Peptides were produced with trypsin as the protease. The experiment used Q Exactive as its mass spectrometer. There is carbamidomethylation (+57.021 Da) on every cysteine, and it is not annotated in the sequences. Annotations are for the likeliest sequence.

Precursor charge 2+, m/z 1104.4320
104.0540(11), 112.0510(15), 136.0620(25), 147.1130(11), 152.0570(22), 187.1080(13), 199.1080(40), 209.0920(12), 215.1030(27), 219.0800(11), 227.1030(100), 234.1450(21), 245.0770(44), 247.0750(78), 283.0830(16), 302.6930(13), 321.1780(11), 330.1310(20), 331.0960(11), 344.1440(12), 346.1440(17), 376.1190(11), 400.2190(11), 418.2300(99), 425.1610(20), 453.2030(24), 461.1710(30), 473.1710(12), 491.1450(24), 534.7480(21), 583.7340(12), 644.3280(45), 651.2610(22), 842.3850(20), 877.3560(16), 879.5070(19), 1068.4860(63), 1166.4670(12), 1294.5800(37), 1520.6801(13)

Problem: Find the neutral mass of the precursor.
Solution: 2206.849 Da, which is the difference m/z − 1.00728 multiplied by 2.

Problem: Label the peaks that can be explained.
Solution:
* 147.1130 = y1 +K
* 234.1450 = y2 +S
* 321.1780 = y3 +S
* 418.2300 = y4 +P
* 644.3280 = y6 +PE
* 1166.4670 = y10
* 583.7340 = y10(2+)
* 247.0750 = b2 +MD
* 346.1440 = b3 +V
* 461.1710 = b4 +D
* 400.2190 = y4-H2O
* 842.3850 = y8-H3PO4
* 1068.4860 = y10-H3PO4
* 534.7480 = y10-H3PO4(2+)
* 1294.5800 = y12-H3PO4
* 1520.6801 = y14-H3PO4
* 219.0800 = a2
* 187.1080 = internal DV-CO
* 199.1080 = internal EP-CO
* 209.0920 = internal EP-H2O
* 215.1030 = internal DV
* 227.1030 = internal EP
* 245.0770 = internal DE
* 330.1310 = internal DVD
* 344.1440 = internal VDE
* 104.0540 = imm M

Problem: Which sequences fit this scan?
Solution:
* MDVDEPEPEPES(+79.97)EPEPSSK (near certain, 99%)

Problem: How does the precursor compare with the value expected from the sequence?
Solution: Error -0.3 ppm vs. calculated m/z 1104.4323.